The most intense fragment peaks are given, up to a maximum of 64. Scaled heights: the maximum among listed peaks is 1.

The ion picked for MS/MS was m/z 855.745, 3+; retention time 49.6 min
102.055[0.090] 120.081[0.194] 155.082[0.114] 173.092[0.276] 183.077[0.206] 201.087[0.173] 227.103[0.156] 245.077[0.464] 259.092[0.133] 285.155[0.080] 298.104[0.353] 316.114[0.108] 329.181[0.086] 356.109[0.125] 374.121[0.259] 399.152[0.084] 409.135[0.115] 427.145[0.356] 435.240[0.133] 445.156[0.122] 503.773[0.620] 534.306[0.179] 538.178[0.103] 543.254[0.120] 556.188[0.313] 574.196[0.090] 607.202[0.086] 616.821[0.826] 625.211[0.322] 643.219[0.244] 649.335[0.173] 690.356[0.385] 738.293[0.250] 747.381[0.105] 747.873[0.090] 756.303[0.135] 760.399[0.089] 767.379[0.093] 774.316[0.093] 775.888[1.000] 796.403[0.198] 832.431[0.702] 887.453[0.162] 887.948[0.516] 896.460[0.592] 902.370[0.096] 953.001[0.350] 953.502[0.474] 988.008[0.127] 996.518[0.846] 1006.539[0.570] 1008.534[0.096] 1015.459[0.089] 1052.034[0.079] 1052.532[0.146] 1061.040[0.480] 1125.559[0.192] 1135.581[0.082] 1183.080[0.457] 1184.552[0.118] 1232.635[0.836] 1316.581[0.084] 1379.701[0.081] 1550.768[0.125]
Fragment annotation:
m/z 435.240: y3 +C[+57.0215]KK
m/z 534.306: y4 +V
m/z 649.335: y5 +D
m/z 796.403: y6 +F
m/z 1006.539: y8 +PL
m/z 503.773: y8 2+
m/z 1135.581: y9 +E
m/z 1232.635: y10 +P
m/z 616.821: y10 2+
m/z 1379.701: y11 +F
m/z 690.356: y11 2+
m/z 747.381: y12 2+ +N
m/z 1550.768: y13 +G
m/z 775.888: y13 2+
m/z 832.431: y14 2+ +L
m/z 896.460: y15 2+ +Q
m/z 953.001: y16 2+ +L
m/z 996.518: y17 2+ +S
m/z 1061.040: y18 2+ +E
m/z 1125.559: y19 2+ +E
m/z 1183.080: y20 2+ +D
m/z 201.087: b2 +EA
m/z 316.114: b3 +D
m/z 445.156: b4 +E
m/z 574.196: b5 +E
m/z 774.316: b7 +SL
m/z 902.370: b8 +Q
m/z 1015.459: b9 +L
m/z 767.379: y13-NH3 2+
m/z 887.453: y15-H2O 2+
m/z 887.948: y15-NH3 2+
m/z 988.008: y17-NH3 2+
m/z 1052.034: y18-H2O 2+
m/z 1052.532: y18-NH3 2+
m/z 183.077: b2-H2O
m/z 298.104: b3-H2O
m/z 427.145: b4-H2O
m/z 556.188: b5-H2O
m/z 643.219: b6-H2O
m/z 756.303: b7-H2O
m/z 102.055: a1
m/z 173.092: a2
m/z 227.103: PE internal
m/z 245.077: DE internal
m/z 259.092: EE internal
m/z 285.155: LGN internal
m/z 329.181: SLQ internal
m/z 356.109: DEE-H2O internal
m/z 374.121: DEE internal
m/z 120.081: F immonium
m/z 953.502: y16 2+ isotope
Suggested sequence: EADEESLQLGNFPEPLFDVC[+57.0215]KK - 0.99
PTMs: carbamidomethylation on C20
Chemical formula: C113H173N27O39S
Theoretical neutral mass: 2564.2105 Da
Share of listed intensity explained: 90%
Cleavages seen: 17 of 21

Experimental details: Sample conditions: run type: standard. Fragmentation | HCD. Sample: chemically synthesised peptides.